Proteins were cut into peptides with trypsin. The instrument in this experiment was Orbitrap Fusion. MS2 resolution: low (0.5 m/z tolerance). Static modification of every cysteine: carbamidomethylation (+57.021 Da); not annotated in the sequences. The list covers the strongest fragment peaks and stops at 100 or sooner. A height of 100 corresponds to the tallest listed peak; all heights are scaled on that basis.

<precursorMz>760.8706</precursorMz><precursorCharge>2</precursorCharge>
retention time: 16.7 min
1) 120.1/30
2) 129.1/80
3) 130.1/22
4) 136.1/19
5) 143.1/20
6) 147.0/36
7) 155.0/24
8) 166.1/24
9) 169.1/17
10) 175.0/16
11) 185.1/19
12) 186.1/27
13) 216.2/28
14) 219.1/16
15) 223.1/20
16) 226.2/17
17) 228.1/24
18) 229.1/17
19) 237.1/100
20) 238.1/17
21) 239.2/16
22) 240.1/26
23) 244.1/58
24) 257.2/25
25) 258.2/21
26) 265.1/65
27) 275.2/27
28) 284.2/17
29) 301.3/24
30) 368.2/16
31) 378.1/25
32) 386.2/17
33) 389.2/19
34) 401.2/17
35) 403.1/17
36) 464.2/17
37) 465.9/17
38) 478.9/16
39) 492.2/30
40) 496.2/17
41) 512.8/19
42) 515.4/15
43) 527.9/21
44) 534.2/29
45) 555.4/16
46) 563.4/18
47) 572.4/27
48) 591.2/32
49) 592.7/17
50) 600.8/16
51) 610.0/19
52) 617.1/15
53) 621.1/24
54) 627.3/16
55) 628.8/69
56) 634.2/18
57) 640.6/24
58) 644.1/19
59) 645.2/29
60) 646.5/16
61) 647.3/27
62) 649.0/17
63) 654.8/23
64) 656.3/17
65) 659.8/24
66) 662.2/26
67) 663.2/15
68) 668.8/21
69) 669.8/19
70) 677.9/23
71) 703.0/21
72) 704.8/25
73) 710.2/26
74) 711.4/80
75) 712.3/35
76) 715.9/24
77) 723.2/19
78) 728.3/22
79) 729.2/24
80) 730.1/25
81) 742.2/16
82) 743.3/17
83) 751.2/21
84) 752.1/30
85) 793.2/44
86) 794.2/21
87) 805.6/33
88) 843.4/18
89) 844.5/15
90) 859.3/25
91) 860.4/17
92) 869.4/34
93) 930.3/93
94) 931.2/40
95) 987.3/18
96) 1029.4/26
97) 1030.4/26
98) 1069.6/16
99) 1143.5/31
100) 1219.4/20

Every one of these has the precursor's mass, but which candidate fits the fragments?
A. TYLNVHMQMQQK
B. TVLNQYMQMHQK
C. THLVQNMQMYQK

A (TYLNVHMQMQQK). Matching the b and y ions to the spectrum gives 21 for A, 3 for B and 4 for C.

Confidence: very strong
Peaks accounted for: 237.1 = a2; 930.3 = y7; 129.1 = y1-18; 628.8 = y10^2; 265.1 = b2; 793.2 = y6; 931.2 = y7 13C; 147.0 = y1; 591.2 = b5; 1143.5 = y9; 492.2 = b4; 752.1 = precursor-18^2; 645.2 = y5-17; 534.2 = y4; 572.4 = y9^2; 275.2 = y2; 1029.4 = y8; 710.2 = b6-18 or y11^2; 662.2 = y5; 859.3 = b7; 378.1 = b3; 728.3 = b6; 794.2 = y6 13C; 136.1 = imm. Y; 987.3 = b8; 465.9 = y7^2; 464.2 = a4; 403.1 = y3; 860.4 = b7 13C; 515.4 = y8^2